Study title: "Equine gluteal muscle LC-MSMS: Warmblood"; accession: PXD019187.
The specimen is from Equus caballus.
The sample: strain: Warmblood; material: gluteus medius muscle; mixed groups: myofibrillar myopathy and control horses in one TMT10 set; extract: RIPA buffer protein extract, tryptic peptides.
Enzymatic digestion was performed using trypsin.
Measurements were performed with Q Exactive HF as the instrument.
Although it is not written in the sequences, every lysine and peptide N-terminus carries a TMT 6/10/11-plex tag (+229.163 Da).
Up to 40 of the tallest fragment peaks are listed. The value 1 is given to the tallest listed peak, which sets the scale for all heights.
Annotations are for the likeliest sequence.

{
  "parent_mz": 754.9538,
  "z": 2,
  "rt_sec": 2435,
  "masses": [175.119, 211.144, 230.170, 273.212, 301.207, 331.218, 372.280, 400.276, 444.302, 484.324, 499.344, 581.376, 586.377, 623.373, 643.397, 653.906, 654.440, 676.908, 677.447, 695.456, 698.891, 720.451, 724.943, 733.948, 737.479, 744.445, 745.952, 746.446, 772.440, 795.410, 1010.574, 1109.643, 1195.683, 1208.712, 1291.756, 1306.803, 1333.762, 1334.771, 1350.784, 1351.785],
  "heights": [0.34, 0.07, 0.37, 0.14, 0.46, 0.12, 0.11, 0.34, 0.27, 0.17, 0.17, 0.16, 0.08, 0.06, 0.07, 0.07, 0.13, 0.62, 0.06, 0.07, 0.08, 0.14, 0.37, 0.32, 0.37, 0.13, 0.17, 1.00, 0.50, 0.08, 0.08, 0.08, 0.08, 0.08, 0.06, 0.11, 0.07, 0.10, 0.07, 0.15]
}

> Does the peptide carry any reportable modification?
No reportable modification.

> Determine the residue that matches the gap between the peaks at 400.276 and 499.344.
The match is valine (V): gap 99.068, residue mass 99.068.

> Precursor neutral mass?
The calculation (m/z − 1.00728) × 2 returns 1507.893 Da.

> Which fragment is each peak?
175.12 -> y1 | 484.32 -> y4 | 737.48 -> y6 | 1010.57 -> y9 | 1109.64 -> y10 | 1208.71 -> y11 | 301.21 -> b1 | 400.28 -> b2 | 499.34 -> b3 | 586.38 -> b4 | 643.40 -> b5 | 772.44 -> b6 | 720.45 -> y6-NH3 | 273.21 -> a1 | 372.28 -> a2 | 744.45 -> a6 | 745.95 -> prec-H2O++ | 746.45 -> prec-NH3++ | 211.14 -> internal PL | 230.17 -> intact tag

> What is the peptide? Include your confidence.
1) AVVSGEPRPLVR, 99%